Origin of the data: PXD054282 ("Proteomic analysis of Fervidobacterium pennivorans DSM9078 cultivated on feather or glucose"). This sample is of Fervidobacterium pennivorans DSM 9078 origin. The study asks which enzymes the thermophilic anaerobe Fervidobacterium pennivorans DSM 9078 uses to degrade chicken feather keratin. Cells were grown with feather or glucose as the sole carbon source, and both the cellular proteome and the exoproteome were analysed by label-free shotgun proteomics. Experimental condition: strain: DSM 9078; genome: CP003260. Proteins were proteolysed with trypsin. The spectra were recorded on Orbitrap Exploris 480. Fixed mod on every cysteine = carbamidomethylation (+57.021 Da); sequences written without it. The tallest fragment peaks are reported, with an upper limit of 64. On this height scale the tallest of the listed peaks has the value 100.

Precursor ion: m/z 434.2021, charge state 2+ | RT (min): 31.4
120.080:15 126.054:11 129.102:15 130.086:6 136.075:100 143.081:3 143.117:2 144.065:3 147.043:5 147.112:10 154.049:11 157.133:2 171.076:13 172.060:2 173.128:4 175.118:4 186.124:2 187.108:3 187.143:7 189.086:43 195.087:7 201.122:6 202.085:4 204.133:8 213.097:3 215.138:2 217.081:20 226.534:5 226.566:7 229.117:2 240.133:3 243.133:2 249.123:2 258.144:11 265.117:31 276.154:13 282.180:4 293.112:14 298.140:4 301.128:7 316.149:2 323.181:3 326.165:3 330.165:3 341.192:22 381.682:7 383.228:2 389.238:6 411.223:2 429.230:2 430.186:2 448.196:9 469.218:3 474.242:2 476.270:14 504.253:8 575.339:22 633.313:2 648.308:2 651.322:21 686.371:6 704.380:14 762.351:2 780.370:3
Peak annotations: {"y1 +K": 147.112, "y2 +G": 204.133, "y3 +H": 341.192, "y4 +Y": 504.253, "y5 +F": 651.322, "y5++": 326.165, "y6 +E": 780.370, "b2 +SE": 217.081, "y1-H2O": 129.102, "y1-NH3": 130.086, "y2-H2O": 186.124, "y2-NH3": 187.108, "y3-H2O": 323.181, "y6-H2O": 762.351, "y6-H2O++": 381.682, "a2": 189.086, "internal HG": 195.087, "internal YH": 301.128, "internal FYH": 448.196, "immonium F": 120.080, "immonium Y": 136.075}
Likeliest peptide: SEFYHGK, near certain
Molecular formula: C40H54N10O12; Calculated mass: 866.3923 Da; Precursor error: -3.0 ppm; Matched intensity: 55%; Bond coverage: 6 of 6; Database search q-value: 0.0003; Source protein: CRISPR system Cms endoribonuclease Csm3 (Ferpe_1552, H9UDM6); Residues: 63-69; Peptide ends: one end was not made by the enzyme; Order not fixed by the main ion series: none